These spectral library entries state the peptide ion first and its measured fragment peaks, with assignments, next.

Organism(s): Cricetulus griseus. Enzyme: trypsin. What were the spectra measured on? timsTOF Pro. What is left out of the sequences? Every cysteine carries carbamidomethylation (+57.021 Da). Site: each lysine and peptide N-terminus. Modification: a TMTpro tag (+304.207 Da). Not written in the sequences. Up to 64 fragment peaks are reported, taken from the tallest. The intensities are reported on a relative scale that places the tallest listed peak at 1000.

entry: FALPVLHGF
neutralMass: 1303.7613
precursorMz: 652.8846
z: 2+
mz_array: [110.0720,120.0820,122.0730,150.0710,157.1020,159.0950,167.0880,169.1340,173.1360,174.0830,183.1500,185.1430,188.1160,195.0890,197.1300,234.1230,251.1510,253.2420,255.2500,259.2630,263.2750,267.2900,271.1480,285.1660,331.1400,341.1930,349.2490,355.2000,360.1660,373.1960,419.2640,433.2710,452.2830,473.2950,491.3110,495.3250,508.3350,523.3180,548.3590,578.3460,608.4030,621.3790,635.4010,636.4010,649.3830,661.4120,670.3710,677.3910,688.4370,705.4640,733.4640,791.4810,796.4260,804.5290,832.5220,867.4830,945.6120,963.5800,973.5470,991.5590,1013.6180,1139.7020,1148.6490,1304.7740]
intensity_array: [813,303,70,48,102,210,64,216,75,34,70,35,30,90,92,27,27,630,801,917,1000,910,70,55,147,37,48,85,151,47,36,26,130,49,72,29,61,259,28,72,78,38,38,723,53,35,37,199,27,27,56,55,45,87,250,86,57,71,100,42,40,53,25,77]
ion: ["immonium H","immonium F",null,null,null,null,null,null,null,null,null,null,null,null,null,null,null,null,null,null,null,null,null,null,null,null,null,null,"y(3)",null,null,null,"b(1)",null,null,"a(2)",null,"b(2)",null,null,"a(3)",null,null,"b(3)",null,null,null,null,null,"a(4)","b(4)",null,null,"a(5)","b(5)",null,"b(6)",null,null,null,null,"b(8)",null,"precursor"]
Match confidence: 99%

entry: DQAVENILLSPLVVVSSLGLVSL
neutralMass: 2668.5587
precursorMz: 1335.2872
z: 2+
mz_array: [109.0330,141.0560,144.0830,155.0720,156.0780,159.0890,167.0580,171.1400,173.0830,183.1490,187.0880,211.1480,249.1120,253.2440,257.2580,259.2640,261.2350,265.2820,285.1630,369.3160,397.2390,470.2980,496.3150,508.3660,537.7940,651.3720,682.4060,688.4300,694.8940,718.4070,755.4710,847.4500,852.5140,940.5520,948.0620,961.4870,1052.6340,1065.6660,1074.5780,1120.1429,1151.7080,1187.6620,1226.7290,1300.7440,1370.7990,1387.7740,1597.9160,1670.9821,1678.9540,1696.9060,1697.9700,1796.0490,1877.0890,1895.1160,1897.1230,1964.1360,1982.1450,2032.1630,2051.1631,2164.2471,2182.2549,2221.2690,2239.2781,2352.3730]
intensity_array: [33,98,41,355,53,66,38,41,73,69,34,162,92,82,102,115,88,58,96,58,56,38,40,35,62,51,43,37,34,109,47,34,73,120,124,42,54,58,189,82,83,341,79,174,31,322,278,37,49,699,68,1000,81,771,58,46,396,53,75,385,36,34,436,356]
ion: [null,null,null,null,null,null,null,null,null,null,null,null,null,null,null,null,null,null,null,null,null,"y(5)-H2O",null,null,null,null,null,"y(7)",null,"b(4)",null,"b(5)",null,null,null,"b(6)",null,null,"b(7)",null,null,"b(8)",null,"b(9)",null,"b(10)","b(12)",null,"b(13)-H2O",null,null,"b(14)","b(15)-H2O","b(15)",null,"b(16)-H2O","b(16)",null,"b(17)-H2O","b(18)-H2O","b(18)","b(19)-H2O","b(19)","b(20)"]
Match confidence: 98%